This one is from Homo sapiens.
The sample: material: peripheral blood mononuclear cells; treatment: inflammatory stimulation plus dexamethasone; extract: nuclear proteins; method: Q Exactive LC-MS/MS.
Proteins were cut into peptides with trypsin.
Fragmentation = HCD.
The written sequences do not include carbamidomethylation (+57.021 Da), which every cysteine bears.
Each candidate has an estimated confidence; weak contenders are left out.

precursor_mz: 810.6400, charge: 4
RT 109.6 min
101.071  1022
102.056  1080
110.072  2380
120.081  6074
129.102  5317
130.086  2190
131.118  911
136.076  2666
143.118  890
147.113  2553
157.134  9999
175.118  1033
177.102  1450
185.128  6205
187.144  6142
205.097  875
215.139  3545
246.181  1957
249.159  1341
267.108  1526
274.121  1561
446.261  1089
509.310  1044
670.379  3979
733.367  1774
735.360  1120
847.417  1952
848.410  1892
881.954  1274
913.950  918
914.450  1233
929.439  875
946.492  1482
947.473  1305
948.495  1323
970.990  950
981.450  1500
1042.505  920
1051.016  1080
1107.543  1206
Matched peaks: y1 +K 147.113, y2 +V 246.181, y4 +AE 446.261, y7 +GTE 733.367, y8 +N 847.417, y9 +V 946.492, b2 +AL 185.128, y1-H2O 129.102, y1-NH3 130.086, a2 157.134, int. GF-CO 177.102, int. GF 205.097, imm(Q) 101.071, imm(E) 102.056, imm(F) 120.081
Sequence: ALLGFSSDVTDREDDKNQDSVVNGTEAEVK picked at isotope +1
Reliability: possible